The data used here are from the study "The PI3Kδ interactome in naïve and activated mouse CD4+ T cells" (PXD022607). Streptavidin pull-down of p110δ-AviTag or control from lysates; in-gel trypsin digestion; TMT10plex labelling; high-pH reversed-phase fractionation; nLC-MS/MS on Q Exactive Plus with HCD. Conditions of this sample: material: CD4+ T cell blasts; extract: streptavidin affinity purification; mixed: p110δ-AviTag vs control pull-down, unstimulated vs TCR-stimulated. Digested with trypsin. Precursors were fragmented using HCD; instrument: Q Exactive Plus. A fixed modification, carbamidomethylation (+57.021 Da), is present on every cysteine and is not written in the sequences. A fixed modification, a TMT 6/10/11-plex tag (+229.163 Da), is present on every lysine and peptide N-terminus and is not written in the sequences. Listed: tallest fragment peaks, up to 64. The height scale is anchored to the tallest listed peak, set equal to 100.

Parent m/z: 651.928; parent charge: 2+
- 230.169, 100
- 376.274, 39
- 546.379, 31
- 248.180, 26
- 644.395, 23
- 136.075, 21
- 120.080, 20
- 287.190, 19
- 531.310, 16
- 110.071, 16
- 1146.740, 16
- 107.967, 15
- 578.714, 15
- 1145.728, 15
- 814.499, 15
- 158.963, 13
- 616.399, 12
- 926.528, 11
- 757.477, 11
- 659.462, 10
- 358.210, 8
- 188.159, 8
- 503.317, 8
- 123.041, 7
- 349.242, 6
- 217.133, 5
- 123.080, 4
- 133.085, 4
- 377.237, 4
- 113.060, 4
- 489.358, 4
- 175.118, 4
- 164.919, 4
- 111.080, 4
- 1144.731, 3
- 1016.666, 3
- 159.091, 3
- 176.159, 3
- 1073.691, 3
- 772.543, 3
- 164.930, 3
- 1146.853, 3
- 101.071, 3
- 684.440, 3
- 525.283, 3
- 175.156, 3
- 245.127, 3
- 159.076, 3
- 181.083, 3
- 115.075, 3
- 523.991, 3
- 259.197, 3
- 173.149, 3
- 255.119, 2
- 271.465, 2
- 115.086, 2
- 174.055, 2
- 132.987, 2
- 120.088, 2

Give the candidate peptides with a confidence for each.
1. GPFLLGIK (firm)

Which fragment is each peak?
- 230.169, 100 intact tag
- 376.274, 39 y1
- 546.379, 31 y3
- 248.180, 26 unassigned
- 644.395, 23 b4
- 136.075, 21 unassigned
- 120.080, 20 F immonium
- 287.190, 19 b1
- 531.310, 16 b3
- 110.071, 16 unassigned
- 1146.740, 16 unassigned
- 107.967, 15 unassigned
- 578.714, 15 unassigned
- 1145.728, 15 unassigned
- 814.499, 15 b6
- 158.963, 13 unassigned
- 616.399, 12 a4
- 926.528, 11 unassigned
- 757.477, 11 b5
- 659.462, 10 y4
- 358.210, 8 internal PFL
- 188.159, 8 unassigned
- 503.317, 8 a3
- 123.041, 7 unassigned
- 349.242, 6 unassigned
- 217.133, 5 unassigned
- 123.080, 4 unassigned
- 133.085, 4 unassigned
- 377.237, 4 unassigned
- 113.060, 4 unassigned
- 489.358, 4 y2
- 175.118, 4 unassigned
- 164.919, 4 unassigned
- 111.080, 4 unassigned
- 1144.731, 3 unassigned
- 1016.666, 3 y7
- 159.091, 3 unassigned
- 176.159, 3 unassigned
- 1073.691, 3 unassigned
- 772.543, 3 y5
- 164.930, 3 unassigned
- 1146.853, 3 unassigned
- 101.071, 3 unassigned
- 684.440, 3 unassigned
- 525.283, 3 unassigned
- 175.156, 3 unassigned
- 245.127, 3 unassigned
- 159.076, 3 unassigned
- 181.083, 3 unassigned
- 115.075, 3 unassigned
- 523.991, 3 unassigned
- 259.197, 3 a1
- 173.149, 3 unassigned
- 255.119, 2 unassigned
- 271.465, 2 unassigned
- 115.086, 2 unassigned
- 174.055, 2 unassigned
- 132.987, 2 unassigned
- 120.088, 2 unassigned

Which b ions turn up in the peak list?
b1, b3, b4, b5 and b6.

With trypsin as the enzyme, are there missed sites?
Missed sites: 0.